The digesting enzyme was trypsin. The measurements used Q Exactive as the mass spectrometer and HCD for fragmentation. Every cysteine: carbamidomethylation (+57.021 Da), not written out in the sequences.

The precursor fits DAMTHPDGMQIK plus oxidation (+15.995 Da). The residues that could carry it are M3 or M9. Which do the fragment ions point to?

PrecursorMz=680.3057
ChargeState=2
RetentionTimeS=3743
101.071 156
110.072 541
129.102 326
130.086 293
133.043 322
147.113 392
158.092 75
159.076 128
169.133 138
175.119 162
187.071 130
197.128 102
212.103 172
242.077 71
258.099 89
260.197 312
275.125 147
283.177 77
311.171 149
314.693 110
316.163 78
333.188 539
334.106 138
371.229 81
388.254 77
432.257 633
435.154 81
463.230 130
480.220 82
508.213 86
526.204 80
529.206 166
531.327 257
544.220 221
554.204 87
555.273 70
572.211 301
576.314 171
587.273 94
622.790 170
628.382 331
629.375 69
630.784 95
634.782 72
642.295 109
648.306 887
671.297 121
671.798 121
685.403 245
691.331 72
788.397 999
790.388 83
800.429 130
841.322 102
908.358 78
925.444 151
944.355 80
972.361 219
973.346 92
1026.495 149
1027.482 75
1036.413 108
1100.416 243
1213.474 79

A modification at M3 accounts for b5 at 572.211, y5 at 576.314 and y7 at 788.397, whereas one at M9 does not. M3 is the modified position, so the peptide reads DAM[Oxidation]THPDGMQIK.

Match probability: 0.99
Interpreted peaks:
ion	m/z
Q immonium	101.071
H immonium	110.072
y1-H2O	129.102
y1-NH3	130.086
y1	147.113
a2	159.076
b2	187.071
y2	260.197
b3	334.106
y3-NH3	371.229
y3	388.254
b4	435.154
y8²⁺	463.230
b5-CH4SO	508.213
internal PDGMQ	529.206
a5	544.220
b5-H2O	554.204
y10-CH4SO²⁺	555.273
b5	572.211
y5	576.314
y10²⁺	587.273
y11²⁺	622.790
internal PDGMQI	642.295
precursor-CH4SO²⁺	648.306
precursor-H2O²⁺	671.297
precursor-NH3²⁺	671.798
y6	691.331
y7	788.397
b8	841.322
b9-CH4SO	908.358
y8	925.444
a9	944.355
b9	972.361
y9	1026.495
b10-CH4SO	1036.413
b10	1100.416
b11	1213.474